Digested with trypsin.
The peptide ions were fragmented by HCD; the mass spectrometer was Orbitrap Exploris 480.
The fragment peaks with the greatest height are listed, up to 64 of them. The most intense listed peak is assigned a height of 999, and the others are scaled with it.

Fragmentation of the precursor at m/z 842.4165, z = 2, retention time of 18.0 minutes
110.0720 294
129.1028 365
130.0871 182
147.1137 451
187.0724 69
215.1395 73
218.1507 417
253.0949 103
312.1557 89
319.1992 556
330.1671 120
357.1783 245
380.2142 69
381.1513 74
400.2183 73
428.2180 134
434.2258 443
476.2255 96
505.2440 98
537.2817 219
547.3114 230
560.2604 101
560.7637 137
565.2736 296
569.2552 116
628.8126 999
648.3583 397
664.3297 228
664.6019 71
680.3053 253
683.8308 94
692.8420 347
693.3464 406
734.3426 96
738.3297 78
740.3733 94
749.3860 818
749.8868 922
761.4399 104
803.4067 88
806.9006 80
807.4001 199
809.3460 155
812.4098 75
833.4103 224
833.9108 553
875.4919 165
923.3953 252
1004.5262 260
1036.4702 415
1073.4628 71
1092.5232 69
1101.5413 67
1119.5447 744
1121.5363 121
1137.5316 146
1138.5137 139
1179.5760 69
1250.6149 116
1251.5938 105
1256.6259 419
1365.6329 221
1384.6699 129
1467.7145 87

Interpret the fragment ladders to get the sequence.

Charge 2+ and m/z 842.4165 put the neutral mass of the precursor at 1682.818 Da.

y ions read from the C-terminal end; the starting point is water plus a proton (19.018):
y1 147.1137: +128.0959 = K
y2 218.1507: +71.0370 = A
y3 319.1992: +101.0485 = T
y4 434.2258: +115.0266 = D
y5 547.3114: +113.0856 = L/I
y6 648.3583: +101.0469 = T
y7 761.4399: +113.0816 = L/I
y8 875.4919: +114.0520 = N
y9 1004.5262: +129.0343 = E
y10 1119.5447: +115.0185 = D
y(n) 1384.6699: +265.1252 = a gap that fits H + Q (order open)
Spacing between the final y ion and MH+: 299.16 = a gap that fits L/I + W (order open)

b series from the N-terminal end, starting value H+ (1.007):
b(n) 187.0724: +186.0651 = a gap that fits W, or A + D, or E + G (order open)
b(n) 357.1783: +170.1059 = a gap that fits A + V, or G + L/I (order open)
b(n) 428.2180: +71.0397 = A
b(n) 565.2736: +137.0556 = H
b(n) 680.3053: +115.0317 = D
b(n) 809.3460: +129.0407 = E
b(n) 923.3953: +114.0493 = N
b(n) 1036.4702: +113.0749 = L/I
b(n) 1137.5316: +101.0614 = T
b(n) 1250.6149: +113.0833 = L/I
b(n) 1365.6329: +115.0180 = D
Gap from the last b ion to MH+ - H2O: 300.18 = an unassigned stretch

b 187.0724 plus y 1384.6699 differs from the neutral mass plus two protons by 113.09 = L/I
b 357.1783 plus y 1384.6699 differs from the neutral mass plus two protons by 57.02 = G

Sequence with mass gaps: [gap 186.0651]LGAHDENLTLDTAK. I and L are not distinguished.

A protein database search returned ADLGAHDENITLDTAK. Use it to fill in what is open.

Gap 186.0651 -> AD (186.064)
Peptide mass: 1682.811 Da (calculated).

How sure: almost certain, 99%
Marked peaks: y11++ 628.8126, y14++ isotope 749.8868, y14++ 749.3860, y10 1119.5447, y3 319.1992, precursor-NH3++ 833.9108, y1 147.1137, y4 434.2258, y11 1256.6259, y2 218.1507, b10 1036.4702, y13++ isotope 693.3464, y6 648.3583, y1-H2O 129.1028, y13++ 692.8420, b6 565.2736, imm(H) 110.0720, y9 1004.5262, b7 680.3053, b9 923.3953, b4 357.1783, y5 547.3114, y12++ 664.3297, precursor-H2O++ 833.4103, b13 1365.6329, a6 537.2817, y1-NH3 130.0871, y8 875.4919, b8 809.3460, b11 1137.5316, b11-H2O++ isotope 560.7637, b5 428.2180, y13 1384.6699, TLD internal 330.1671, b12 1250.6149, b11++ 569.2552, y7 761.4399, HD internal 253.0949, b11-H2O++ 560.2604, y14-H2O++ 740.3733, y13-H2O++ 683.8308, TLD-H2O internal 312.1557, y15++ 806.9006, GAHD internal 381.1513, a5 400.2183, IT internal 215.1395, b2 187.0724, y10-H2O 1101.5413